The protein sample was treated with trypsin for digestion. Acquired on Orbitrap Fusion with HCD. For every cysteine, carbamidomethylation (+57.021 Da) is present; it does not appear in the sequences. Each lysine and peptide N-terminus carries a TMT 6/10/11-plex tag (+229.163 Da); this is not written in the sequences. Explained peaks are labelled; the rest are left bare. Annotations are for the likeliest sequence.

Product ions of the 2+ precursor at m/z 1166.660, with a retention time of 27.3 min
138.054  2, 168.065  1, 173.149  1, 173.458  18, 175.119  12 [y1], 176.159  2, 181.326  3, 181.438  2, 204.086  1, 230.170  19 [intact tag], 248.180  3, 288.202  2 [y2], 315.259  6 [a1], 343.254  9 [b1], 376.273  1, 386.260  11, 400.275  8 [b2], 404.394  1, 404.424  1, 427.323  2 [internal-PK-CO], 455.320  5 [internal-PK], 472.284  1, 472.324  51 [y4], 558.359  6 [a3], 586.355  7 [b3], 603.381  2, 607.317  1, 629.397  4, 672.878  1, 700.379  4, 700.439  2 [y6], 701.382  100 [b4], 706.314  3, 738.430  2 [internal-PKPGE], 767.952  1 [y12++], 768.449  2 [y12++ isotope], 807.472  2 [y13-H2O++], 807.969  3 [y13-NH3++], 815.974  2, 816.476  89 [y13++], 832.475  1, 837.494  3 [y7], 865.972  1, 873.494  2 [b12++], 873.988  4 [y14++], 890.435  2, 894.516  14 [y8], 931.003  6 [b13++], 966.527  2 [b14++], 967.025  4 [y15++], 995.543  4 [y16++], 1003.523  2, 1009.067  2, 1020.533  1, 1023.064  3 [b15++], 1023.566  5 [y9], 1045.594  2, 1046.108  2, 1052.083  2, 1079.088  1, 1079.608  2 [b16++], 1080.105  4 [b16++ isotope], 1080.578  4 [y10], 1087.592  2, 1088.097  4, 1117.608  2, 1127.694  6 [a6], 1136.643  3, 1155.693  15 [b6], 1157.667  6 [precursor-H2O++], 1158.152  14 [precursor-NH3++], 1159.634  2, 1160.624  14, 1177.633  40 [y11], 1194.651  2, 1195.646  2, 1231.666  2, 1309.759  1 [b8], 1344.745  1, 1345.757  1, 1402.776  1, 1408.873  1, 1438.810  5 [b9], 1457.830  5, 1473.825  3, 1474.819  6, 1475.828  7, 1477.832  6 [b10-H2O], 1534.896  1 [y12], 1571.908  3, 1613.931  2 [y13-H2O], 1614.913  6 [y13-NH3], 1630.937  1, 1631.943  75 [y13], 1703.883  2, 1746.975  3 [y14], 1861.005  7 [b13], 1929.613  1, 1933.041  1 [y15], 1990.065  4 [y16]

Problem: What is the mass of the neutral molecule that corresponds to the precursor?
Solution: M = (m/z − 1.00728) × 2 = 2331.305 Da.

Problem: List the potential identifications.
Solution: LGWDPKPGEGHLDALLR
Match confidence: 0.99

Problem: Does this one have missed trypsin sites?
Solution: There are none.

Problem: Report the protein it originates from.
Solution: Puromycin-sensitive aminopeptidase (NPEPPS, P55786), residues 690 to 706.